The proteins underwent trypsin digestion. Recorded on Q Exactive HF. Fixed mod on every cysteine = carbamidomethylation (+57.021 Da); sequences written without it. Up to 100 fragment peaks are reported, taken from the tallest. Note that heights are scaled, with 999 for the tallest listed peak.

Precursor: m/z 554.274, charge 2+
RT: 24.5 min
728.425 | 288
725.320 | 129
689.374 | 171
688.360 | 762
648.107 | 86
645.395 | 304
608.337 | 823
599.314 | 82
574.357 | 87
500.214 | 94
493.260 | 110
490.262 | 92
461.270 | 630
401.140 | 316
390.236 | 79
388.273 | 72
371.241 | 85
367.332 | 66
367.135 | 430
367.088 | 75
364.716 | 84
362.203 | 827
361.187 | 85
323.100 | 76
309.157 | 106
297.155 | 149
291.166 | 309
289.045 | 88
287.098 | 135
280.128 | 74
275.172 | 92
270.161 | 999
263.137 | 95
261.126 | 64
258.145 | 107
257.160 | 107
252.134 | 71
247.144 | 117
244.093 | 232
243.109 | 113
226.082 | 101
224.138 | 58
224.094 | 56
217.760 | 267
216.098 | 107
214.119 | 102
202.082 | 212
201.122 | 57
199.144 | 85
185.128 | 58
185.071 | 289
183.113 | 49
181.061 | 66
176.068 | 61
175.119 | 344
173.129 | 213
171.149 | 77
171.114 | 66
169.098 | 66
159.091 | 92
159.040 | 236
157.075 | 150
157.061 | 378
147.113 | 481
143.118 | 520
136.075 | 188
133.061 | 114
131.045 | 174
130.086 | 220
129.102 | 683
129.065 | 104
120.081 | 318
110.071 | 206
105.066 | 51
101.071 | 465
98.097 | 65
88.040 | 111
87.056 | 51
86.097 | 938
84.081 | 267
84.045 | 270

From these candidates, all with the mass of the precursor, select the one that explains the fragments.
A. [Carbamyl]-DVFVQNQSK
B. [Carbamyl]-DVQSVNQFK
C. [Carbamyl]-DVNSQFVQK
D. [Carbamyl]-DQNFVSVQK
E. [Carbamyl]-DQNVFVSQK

Best fit: E
In terms of matched b and y ions, the counts are 3 for A, 2 for B, 3 for C, 6 for D and 9 for E.

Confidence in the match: high, 90%
What each peak is:
- 147.113: y1
- 275.172: y2
- 362.203: y3
- 461.270: y4
- 608.337: y5
- 159.040: b1
- 287.098: b2
- 401.140: b3
- 500.214: b4
- 129.102: y1-18
- 130.086: y1-17
- 257.160: y2-18
- 258.145: y2-17
- 131.045: a1
- 361.187: internal NVF
- 84.045: immonium Q-17
- 84.081: immonium K-17
- 87.056: immonium N
- 88.040: immonium D
- 101.071: immonium Q
- 120.081: immonium F